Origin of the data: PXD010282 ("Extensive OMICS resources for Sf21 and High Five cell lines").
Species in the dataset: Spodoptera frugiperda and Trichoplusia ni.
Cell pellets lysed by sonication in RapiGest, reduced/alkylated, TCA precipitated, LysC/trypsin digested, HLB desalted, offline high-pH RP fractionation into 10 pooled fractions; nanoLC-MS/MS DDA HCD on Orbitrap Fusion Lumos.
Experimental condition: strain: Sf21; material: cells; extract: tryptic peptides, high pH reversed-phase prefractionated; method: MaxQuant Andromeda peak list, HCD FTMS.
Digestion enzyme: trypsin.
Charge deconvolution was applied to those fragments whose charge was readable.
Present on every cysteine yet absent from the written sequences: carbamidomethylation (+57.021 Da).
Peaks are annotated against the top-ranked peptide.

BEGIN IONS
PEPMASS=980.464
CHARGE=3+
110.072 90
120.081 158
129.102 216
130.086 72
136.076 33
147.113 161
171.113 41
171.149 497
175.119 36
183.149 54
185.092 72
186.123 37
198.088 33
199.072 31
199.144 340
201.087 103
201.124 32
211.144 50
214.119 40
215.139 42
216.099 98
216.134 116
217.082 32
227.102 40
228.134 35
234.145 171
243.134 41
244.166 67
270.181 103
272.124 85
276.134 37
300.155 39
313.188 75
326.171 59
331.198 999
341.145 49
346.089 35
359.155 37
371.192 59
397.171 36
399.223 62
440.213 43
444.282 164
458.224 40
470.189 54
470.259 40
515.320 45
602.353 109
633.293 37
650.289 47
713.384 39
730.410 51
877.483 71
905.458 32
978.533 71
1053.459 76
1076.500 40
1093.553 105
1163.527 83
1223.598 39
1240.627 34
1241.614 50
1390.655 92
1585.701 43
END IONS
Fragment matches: y_1 = 147.113; y_2 = 234.145; y_3 = 331.198; y_4 = 444.282; y_5 = 515.320; y_6 = 602.353; y_7 = 730.410; y_8 = 877.483; y_9 = 978.533; y_10 = 1093.553; y_11 = 1240.627; y_14 = 1585.701; b_2 = 199.144; b_3 = 270.181; b_4 = 399.223; b_5 = 470.259; y_1-H2O = 129.102; y_1-NH3 = 130.086; y_2-H2O = 216.134; y_3-H2O = 313.188; y_7-NH3 = 713.384; b_12-H2O = 1223.598; a_2 = 171.149; internal VA = 171.113; internal LP-CO = 183.149; internal PS = 185.092; internal QS-H2O = 198.088; internal ES-H2O = 199.072; internal AE = 201.087; internal SL = 201.124; internal LP = 211.144; internal QS = 216.099; internal ES = 217.082; internal PE = 227.102; internal AEA = 272.124; internal FQ = 276.134; internal VAE = 300.155; internal PEN = 341.145; internal DDD = 346.089; internal AEAS = 359.155; internal VAEA = 371.192; internal PENE = 470.189; imm. F = 120.081
Best hit: VVAEASKPENESLDDDFDTFQSALPSK
Assignment confidence: very high
Modifications: none | Formula: C127H195N31O49 | Calculated mass: 2938.3720 Da | Bond coverage: 16 of 26 | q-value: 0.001 | Residues the ladder does not order: S6-L13